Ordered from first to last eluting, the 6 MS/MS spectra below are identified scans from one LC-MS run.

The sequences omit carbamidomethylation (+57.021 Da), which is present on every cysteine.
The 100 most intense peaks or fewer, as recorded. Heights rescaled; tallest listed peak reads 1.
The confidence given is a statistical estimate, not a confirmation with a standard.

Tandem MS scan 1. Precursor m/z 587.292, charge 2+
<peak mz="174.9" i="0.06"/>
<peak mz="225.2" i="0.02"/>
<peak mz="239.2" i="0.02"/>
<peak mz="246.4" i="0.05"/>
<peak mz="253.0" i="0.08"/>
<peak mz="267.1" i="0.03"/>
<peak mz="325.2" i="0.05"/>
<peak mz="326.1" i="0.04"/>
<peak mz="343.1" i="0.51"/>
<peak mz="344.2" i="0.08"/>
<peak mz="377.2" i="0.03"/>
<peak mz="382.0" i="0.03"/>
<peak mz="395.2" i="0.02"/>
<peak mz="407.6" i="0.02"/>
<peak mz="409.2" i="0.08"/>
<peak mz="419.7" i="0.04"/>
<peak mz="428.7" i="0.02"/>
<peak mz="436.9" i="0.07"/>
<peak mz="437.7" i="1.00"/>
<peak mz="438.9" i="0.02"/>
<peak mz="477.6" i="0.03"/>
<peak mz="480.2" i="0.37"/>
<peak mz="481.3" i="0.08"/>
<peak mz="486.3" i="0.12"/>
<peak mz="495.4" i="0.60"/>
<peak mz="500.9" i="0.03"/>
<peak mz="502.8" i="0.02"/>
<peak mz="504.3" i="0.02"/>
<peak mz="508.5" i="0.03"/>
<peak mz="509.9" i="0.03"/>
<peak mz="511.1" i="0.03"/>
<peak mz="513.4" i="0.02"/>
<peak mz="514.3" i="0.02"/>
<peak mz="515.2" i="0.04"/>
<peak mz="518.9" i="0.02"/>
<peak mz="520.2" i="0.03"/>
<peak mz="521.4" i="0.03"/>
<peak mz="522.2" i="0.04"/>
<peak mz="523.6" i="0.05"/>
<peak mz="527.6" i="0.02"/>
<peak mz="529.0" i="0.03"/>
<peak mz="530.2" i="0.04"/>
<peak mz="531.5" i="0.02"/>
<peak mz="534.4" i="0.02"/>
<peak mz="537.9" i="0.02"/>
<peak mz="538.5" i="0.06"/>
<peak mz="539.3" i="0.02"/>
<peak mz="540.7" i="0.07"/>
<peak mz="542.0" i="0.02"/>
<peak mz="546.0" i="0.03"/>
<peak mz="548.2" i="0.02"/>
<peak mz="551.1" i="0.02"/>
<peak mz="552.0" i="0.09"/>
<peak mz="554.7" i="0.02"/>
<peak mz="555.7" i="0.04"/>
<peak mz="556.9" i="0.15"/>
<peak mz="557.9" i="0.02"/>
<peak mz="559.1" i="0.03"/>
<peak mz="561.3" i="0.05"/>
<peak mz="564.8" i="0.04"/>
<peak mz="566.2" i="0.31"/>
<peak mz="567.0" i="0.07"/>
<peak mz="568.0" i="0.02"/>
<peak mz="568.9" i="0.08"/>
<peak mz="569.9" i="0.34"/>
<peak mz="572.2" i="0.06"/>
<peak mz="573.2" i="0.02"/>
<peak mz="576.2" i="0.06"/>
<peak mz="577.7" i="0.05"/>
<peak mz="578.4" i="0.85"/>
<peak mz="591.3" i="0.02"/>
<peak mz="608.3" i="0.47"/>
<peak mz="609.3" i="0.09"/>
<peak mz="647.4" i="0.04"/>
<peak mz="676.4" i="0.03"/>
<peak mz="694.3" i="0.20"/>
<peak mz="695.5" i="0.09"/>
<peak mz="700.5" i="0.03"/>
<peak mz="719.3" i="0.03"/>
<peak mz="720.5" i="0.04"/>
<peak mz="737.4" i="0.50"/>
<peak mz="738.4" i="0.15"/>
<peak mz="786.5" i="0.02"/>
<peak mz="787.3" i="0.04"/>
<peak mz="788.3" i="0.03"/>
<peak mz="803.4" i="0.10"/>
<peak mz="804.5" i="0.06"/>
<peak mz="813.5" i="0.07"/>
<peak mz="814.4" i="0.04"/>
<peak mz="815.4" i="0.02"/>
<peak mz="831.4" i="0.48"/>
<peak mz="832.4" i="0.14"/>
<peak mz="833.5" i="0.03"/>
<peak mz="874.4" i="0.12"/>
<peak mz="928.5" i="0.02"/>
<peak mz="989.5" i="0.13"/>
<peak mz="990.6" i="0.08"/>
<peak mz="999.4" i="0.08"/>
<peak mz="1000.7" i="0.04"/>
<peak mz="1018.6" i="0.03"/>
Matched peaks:
* 343.1 = y3
* 480.2 = y4
* 608.3 = y5
* 737.4 = y6
* 874.4 = y7
* 437.7 = y7^2
* 989.5 = y8
* 495.4 = y8^2
* 552.0 = y9^2
* 566.2 = b5
* 694.3 = b6
* 831.4 = b7
* 928.5 = b8
* 999.4 = b9
* 325.2 = y3-H2O
* 719.3 = y6-H2O
* 486.3 = y8-H2O^2
* 548.2 = b5-H2O
* 409.2 = a4
* 803.4 = a7
* 578.4 = precursor-H2O^2
* 481.3 = y4 isotope
* 567.0 = b5 isotope
* 609.3 = y5 isotope
* 695.5 = b6 isotope
* 738.4 = y6 isotope
* 832.4 = b7 isotope
* 990.6 = y8 isotope
Top candidate: AIDHEQHPAR - 99%
Modifications: none
Explained intensity: 70%

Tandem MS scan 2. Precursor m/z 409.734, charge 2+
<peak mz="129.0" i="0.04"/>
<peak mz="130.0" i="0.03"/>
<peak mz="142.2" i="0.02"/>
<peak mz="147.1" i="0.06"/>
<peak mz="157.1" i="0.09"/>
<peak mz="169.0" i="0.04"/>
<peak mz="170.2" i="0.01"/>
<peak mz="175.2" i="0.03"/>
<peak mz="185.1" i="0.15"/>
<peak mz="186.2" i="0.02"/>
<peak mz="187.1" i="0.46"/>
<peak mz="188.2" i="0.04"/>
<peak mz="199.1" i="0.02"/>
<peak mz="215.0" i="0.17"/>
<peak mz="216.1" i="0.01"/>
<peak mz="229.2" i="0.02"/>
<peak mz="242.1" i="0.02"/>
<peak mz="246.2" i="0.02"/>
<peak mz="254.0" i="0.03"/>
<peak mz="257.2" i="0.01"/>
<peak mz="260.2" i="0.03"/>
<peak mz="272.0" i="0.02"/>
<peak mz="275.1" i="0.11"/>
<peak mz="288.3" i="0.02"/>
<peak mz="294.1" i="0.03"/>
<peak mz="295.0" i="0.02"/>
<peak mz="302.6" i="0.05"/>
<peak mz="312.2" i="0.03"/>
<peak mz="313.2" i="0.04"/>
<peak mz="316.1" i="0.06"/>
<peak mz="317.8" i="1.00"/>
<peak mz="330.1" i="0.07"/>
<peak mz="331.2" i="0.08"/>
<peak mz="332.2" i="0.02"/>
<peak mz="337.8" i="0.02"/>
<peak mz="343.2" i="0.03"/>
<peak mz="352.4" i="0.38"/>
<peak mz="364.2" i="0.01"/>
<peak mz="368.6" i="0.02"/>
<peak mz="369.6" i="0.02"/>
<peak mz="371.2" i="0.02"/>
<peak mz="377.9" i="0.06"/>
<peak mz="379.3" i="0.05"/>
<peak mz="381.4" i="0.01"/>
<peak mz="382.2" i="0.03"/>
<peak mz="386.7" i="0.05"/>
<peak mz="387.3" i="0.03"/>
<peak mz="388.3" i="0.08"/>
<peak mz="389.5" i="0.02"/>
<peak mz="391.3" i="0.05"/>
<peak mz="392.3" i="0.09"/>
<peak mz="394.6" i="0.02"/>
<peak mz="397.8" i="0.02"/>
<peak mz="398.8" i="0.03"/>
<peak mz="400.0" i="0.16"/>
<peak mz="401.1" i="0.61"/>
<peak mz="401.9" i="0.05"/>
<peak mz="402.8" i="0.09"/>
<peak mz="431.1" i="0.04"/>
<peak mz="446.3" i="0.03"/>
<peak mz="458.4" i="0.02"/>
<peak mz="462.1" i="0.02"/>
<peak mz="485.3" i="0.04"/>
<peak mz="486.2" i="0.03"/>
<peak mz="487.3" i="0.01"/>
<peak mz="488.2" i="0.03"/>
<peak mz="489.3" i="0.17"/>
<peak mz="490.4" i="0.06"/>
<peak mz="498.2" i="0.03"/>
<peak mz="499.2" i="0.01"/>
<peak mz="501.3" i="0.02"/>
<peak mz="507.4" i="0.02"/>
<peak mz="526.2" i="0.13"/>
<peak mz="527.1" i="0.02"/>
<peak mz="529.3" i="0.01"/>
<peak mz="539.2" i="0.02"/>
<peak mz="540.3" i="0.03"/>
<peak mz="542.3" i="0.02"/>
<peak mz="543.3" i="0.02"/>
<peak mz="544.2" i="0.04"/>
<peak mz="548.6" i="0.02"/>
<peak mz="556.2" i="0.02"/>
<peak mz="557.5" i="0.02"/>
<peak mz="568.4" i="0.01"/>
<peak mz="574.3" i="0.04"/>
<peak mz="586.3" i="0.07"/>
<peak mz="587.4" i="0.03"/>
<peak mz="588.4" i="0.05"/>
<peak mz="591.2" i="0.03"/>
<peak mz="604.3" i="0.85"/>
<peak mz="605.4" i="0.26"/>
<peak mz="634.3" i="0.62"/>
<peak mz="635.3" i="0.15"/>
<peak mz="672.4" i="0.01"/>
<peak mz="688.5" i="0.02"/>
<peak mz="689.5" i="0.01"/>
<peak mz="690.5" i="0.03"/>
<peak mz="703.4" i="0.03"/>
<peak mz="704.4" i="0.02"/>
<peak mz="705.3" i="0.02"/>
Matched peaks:
* 147.1 = y1
* 275.1 = y2
* 388.3 = y3
* 489.3 = y4
* 604.3 = y5
* 703.4 = y6
* 352.4 = y6^2
* 215.0 = b2
* 330.1 = b3
* 431.1 = b4
* 544.2 = b5
* 586.3 = y5-H2O
* 312.2 = b3-H2O
* 526.2 = b5-H2O
* 187.1 = a2
* 401.1 = precursor-H2O^2
* 490.4 = y4 isotope
* 527.1 = b5-H2O isotope
* 605.4 = y5 isotope
Top candidate: DVDTLKK - 99%
Modifications: none
Explained intensity: 46%

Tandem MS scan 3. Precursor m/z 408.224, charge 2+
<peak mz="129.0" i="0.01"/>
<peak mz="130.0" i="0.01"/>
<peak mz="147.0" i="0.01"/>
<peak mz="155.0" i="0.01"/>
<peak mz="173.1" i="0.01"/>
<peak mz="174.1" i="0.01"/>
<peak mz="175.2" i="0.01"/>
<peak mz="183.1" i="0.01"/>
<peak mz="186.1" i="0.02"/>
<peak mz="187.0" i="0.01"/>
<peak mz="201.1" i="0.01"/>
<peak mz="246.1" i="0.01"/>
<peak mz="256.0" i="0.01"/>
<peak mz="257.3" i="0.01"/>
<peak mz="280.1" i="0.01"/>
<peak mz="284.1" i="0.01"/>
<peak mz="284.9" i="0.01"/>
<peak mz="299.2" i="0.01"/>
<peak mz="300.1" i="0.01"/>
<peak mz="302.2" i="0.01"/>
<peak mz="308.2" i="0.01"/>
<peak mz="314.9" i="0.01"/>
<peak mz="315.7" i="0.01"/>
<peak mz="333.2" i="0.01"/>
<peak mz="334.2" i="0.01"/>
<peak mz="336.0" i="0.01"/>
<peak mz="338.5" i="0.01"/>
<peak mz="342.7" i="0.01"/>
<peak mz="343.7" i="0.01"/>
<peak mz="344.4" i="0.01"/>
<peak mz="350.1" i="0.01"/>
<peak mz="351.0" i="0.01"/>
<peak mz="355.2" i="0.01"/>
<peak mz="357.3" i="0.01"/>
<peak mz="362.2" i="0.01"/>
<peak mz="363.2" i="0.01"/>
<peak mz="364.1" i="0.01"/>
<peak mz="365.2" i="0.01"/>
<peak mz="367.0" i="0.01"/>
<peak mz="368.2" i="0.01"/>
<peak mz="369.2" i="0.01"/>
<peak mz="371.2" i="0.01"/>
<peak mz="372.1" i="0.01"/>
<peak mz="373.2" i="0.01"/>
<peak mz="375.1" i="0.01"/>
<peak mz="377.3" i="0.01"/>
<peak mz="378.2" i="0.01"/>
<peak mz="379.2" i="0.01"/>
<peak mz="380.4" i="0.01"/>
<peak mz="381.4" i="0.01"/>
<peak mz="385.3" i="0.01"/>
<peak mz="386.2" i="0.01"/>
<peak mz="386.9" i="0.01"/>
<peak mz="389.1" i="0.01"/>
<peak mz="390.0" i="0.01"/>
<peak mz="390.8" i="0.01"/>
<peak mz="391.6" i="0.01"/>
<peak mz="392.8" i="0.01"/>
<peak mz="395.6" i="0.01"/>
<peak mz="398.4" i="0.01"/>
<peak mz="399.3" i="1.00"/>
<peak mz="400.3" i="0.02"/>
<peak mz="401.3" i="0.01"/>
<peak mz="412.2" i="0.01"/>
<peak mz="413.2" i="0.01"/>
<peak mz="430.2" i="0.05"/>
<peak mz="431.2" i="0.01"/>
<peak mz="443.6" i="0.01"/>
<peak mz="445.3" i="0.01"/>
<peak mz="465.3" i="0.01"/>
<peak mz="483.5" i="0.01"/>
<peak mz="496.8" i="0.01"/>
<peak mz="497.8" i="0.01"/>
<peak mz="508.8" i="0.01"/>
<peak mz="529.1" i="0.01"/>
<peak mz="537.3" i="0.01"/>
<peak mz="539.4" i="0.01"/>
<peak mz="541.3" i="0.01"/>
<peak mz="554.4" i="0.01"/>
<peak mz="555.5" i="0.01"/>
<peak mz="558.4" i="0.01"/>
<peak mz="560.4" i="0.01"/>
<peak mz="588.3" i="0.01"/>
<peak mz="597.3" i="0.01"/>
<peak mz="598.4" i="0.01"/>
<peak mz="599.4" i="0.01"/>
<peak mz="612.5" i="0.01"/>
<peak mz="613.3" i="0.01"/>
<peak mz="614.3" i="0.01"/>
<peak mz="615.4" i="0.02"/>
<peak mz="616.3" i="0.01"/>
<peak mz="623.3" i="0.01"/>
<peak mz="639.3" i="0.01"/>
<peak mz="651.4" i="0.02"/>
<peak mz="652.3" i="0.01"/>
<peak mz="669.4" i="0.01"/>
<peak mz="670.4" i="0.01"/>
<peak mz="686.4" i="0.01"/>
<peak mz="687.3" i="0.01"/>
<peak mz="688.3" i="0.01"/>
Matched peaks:
* 430.2 = y3
* 399.3 = precursor-H2O^2
* 431.2 = y3 isotope
Top candidate: EAGKPWK - 99%
Modifications: none
Explained intensity: 81%

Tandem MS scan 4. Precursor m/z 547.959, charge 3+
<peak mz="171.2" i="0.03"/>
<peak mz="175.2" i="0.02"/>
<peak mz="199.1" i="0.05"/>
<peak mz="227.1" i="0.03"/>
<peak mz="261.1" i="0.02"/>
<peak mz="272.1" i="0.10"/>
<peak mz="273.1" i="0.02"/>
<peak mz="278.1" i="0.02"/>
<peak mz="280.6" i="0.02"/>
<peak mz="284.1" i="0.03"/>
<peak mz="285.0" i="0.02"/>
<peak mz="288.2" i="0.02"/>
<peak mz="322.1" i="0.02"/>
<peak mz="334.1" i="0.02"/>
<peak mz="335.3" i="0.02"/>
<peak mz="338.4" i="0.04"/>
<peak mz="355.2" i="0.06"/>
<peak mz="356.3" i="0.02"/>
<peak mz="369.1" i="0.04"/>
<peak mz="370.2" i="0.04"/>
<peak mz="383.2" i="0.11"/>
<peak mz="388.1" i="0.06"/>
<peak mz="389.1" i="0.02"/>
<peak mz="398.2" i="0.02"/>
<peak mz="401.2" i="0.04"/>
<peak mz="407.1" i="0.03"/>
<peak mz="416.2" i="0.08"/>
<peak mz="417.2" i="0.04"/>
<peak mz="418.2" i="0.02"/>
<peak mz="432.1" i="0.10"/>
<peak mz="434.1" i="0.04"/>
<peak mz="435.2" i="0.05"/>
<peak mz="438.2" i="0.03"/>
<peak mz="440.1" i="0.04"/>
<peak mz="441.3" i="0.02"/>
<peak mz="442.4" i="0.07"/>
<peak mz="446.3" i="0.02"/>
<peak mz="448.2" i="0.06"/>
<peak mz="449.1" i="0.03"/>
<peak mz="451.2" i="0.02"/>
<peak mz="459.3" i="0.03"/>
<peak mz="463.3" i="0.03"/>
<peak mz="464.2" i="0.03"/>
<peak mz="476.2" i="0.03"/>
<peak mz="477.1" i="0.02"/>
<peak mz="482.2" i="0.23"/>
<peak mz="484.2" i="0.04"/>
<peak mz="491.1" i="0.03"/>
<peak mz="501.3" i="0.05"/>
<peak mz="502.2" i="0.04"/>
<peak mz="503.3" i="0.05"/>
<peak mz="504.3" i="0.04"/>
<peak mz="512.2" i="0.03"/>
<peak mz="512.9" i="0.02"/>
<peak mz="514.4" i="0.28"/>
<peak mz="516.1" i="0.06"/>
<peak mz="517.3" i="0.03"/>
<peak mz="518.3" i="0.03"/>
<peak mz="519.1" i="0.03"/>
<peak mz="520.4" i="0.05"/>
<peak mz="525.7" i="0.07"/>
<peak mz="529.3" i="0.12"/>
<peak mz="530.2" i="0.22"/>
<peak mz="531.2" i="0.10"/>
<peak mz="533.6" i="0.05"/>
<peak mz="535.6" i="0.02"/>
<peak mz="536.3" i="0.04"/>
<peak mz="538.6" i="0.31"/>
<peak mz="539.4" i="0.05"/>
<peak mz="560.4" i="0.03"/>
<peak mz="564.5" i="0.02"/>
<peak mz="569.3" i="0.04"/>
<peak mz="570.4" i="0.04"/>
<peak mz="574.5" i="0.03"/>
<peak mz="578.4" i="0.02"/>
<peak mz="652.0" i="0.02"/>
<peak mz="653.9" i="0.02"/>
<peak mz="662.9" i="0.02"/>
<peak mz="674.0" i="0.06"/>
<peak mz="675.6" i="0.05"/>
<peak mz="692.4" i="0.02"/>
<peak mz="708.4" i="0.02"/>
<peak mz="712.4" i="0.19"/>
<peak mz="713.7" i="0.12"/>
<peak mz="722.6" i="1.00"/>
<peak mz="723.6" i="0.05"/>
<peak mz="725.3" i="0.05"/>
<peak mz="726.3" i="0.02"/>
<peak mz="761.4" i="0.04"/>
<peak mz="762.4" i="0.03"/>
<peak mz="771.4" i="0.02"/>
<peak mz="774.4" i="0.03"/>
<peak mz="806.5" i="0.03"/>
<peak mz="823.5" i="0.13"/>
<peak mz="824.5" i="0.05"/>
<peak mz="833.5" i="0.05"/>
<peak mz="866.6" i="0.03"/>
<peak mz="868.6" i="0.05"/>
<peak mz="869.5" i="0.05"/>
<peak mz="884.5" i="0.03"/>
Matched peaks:
* 175.2 = y1
* 459.3 = y4
* 560.4 = y5
* 774.4 = y7
* 722.6 = y13^2
* 482.2 = y13^3
* 514.4 = y14^3
* 199.1 = b2
* 713.7 = y13-H2O^2 or y13-NH3^2
Top candidate: TPPCADLLVDTGVKR - 99%
Modifications: only the fixed ones
Explained intensity: 30%

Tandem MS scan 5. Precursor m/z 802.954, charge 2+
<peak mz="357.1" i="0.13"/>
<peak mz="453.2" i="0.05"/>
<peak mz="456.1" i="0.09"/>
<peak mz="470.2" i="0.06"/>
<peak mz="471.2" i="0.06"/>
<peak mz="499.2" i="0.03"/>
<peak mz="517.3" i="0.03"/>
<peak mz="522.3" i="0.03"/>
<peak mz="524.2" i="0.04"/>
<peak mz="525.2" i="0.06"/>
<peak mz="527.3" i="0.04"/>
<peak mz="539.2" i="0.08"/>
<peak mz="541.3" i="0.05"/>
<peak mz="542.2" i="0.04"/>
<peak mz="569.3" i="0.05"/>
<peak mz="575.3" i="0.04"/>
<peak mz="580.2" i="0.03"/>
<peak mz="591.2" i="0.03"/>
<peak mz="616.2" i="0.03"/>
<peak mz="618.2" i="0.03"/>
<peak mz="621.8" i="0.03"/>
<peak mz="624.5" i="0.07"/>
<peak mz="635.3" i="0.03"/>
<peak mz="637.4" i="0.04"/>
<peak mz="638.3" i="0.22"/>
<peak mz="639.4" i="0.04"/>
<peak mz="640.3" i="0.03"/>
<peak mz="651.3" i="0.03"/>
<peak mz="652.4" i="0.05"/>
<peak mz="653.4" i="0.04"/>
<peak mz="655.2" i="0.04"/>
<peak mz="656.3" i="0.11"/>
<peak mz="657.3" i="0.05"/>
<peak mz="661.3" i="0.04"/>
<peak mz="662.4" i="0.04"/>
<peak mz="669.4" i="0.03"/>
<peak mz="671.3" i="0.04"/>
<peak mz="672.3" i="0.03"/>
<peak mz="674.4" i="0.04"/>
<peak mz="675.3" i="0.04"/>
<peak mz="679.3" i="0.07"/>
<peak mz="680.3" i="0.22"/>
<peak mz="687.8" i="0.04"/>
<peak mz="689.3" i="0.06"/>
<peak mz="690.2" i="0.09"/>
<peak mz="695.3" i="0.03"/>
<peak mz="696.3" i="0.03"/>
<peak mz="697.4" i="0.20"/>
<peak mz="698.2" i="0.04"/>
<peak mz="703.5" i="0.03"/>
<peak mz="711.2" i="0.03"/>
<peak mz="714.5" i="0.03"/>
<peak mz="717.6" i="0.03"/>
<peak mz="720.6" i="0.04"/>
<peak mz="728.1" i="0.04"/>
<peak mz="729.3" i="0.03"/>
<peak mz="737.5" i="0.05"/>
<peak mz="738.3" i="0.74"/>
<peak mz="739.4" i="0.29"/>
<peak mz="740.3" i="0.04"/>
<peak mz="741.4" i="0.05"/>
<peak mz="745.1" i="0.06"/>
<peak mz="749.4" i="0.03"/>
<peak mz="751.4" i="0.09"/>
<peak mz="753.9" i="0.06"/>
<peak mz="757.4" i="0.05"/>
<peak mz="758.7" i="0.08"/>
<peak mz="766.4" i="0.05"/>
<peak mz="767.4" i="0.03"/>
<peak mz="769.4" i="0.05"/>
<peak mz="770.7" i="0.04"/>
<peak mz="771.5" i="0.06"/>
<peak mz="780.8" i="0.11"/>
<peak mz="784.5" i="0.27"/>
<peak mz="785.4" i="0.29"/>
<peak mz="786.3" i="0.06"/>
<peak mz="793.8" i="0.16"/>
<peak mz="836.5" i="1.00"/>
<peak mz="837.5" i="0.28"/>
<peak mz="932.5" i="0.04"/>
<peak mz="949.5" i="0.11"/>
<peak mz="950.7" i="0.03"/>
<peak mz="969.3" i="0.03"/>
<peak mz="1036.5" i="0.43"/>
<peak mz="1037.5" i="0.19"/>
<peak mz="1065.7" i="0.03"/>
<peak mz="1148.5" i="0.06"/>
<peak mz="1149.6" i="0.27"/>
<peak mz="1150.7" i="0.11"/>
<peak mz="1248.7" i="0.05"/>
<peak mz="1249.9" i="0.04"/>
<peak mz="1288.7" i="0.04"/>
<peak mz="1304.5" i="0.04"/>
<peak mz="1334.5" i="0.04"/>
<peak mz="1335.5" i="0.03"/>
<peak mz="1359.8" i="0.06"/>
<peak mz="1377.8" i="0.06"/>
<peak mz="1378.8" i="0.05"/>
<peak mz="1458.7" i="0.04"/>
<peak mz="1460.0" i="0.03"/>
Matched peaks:
* 739.4 = y7
* 836.5 = y8
* 949.5 = y9
* 1036.5 = y10
* 1149.6 = y11
* 1248.7 = y12
* 1377.8 = y13
* 357.1 = b3
* 456.1 = b4
* 569.3 = b5
* 656.3 = b6
* 769.4 = b7
* 1288.7 = b12
* 1458.7 = b14
* 932.5 = y9-NH3
* 638.3 = b6-H2O
* 751.4 = b7-H2O
* 541.3 = a5
* 741.4 = a7
* 680.3 = b13^2 or y13-H2O^2
* 793.8 = precursor-H2O^2
* 657.3 = b6 isotope
* 740.3 = y7 isotope
* 837.5 = y8 isotope
* 950.7 = y9 isotope
* 1037.5 = y10 isotope
* 1150.7 = y11 isotope
* 1249.9 = y12 isotope
* 1378.8 = y13 isotope
Top candidate: VQEVISIPDHAVAVK - 99%
Modifications: none
Explained intensity: 50%

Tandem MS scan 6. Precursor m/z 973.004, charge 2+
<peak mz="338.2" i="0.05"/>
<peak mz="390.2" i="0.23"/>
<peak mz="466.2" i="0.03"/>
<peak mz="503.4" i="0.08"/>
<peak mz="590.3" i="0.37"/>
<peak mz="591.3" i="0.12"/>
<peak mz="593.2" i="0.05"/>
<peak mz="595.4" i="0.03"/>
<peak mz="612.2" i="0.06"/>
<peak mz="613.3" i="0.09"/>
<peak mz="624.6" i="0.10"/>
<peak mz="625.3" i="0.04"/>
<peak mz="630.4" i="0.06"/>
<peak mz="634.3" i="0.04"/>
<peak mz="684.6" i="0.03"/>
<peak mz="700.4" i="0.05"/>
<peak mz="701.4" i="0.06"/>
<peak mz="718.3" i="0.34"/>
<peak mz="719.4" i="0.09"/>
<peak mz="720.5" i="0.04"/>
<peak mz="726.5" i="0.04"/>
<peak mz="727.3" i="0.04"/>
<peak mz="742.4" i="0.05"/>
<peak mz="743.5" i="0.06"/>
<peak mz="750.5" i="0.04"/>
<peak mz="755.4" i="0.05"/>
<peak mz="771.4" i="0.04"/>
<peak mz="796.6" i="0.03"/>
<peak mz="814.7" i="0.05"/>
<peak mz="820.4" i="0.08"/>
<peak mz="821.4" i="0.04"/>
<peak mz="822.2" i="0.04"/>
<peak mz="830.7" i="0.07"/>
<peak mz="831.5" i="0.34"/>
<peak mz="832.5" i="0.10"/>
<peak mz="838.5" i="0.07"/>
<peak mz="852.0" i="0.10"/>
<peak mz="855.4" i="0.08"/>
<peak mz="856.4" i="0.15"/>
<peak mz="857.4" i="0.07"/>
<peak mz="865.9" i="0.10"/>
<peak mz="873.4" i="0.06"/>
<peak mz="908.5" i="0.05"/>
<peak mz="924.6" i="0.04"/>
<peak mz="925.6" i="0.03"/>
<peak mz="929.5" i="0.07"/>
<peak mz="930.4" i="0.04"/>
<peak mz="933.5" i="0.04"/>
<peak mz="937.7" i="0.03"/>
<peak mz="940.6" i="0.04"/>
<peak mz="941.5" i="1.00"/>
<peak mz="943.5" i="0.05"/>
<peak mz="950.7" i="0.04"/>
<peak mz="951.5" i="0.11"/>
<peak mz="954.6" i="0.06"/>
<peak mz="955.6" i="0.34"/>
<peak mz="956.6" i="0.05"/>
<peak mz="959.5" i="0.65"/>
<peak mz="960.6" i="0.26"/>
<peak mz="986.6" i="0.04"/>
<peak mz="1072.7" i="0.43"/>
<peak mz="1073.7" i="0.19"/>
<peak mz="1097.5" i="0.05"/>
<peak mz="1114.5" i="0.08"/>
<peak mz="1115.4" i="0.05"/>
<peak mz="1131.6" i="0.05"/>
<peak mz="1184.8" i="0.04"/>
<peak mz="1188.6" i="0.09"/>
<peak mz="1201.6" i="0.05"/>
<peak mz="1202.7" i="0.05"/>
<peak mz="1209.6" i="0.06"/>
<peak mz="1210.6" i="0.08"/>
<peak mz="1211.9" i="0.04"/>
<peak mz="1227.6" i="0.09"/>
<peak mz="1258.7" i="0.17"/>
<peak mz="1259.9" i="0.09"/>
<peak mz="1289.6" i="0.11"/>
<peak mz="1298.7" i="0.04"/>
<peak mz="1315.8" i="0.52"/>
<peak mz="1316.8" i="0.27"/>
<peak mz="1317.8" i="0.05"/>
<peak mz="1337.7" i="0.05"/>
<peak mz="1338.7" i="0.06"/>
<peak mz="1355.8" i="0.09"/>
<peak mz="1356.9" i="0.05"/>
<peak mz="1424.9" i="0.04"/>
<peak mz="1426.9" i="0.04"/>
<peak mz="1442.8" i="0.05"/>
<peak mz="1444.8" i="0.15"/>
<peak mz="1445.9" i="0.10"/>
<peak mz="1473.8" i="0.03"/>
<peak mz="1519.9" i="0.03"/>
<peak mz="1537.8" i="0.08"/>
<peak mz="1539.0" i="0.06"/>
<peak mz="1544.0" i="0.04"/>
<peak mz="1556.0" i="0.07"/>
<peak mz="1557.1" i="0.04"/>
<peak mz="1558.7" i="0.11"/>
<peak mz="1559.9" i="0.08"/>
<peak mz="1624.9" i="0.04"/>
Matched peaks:
* 390.2 = y4
* 503.4 = y5
* 590.3 = y6
* 718.3 = y7
* 831.5 = y8
* 959.5 = y9
* 1072.7 = y10
* 1201.6 = y11
* 1258.7 = y12
* 1315.8 = y13
* 1444.8 = y14
* 1558.7 = y15
* 865.9 = y17^2
* 630.4 = b6
* 873.4 = b9
* 986.6 = b10
* 1114.5 = b11
* 1227.6 = b12
* 1355.8 = b13
* 1442.8 = b14
* 700.4 = y7-H2O
* 701.4 = y7-NH3
* 941.5 = y9-H2O
* 1298.7 = y13-NH3
* 612.2 = b6-H2O
* 613.3 = b6-NH3
* 726.5 = b8-H2O
* 727.3 = b8-NH3
* 855.4 = b9-H2O
* 856.4 = b9-NH3
* 1097.5 = b11-NH3
* 1209.6 = b12-H2O
* 1210.6 = b12-NH3
* 1337.7 = b13-H2O
* 1338.7 = b13-NH3
* 1537.8 = b15-H2O
* 1624.9 = b16-H2O
* 591.3 = y6 isotope
* 719.4 = y7 isotope
* 832.5 = y8 isotope
* 857.4 = b9-NH3 isotope
* 960.6 = y9 isotope
* 1073.7 = y10 isotope
* 1115.4 = b11 isotope
* 1259.9 = y12 isotope
* 1316.8 = y13 isotope
* 1356.9 = b13 isotope
* 1445.9 = y14 isotope
* 1539.0 = b15-H2O isotope
Top candidate: LTATNEGGEIQLQSLSAGR - 99%
Modifications: none
Explained intensity: 72%

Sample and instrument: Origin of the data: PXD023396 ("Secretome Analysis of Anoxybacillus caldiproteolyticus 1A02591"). Taxon: Thermaerobacillus caldiproteolyticus. Culture supernatant after 12 h at 55°C in casein medium; proteins precipitated with TCA/acetone, denatured in guanidine-HCl, reduced, alkylated, trypsin digested, ZipTip C18 desalted; LC-MS/MS on LTQ Orbitrap Elite. The enzyme used for digestion was trypsin. These are CID spectra acquired on LTQ Orbitrap Elite. Low-resolution MS/MS; allow 0.5 m/z on fragment masses.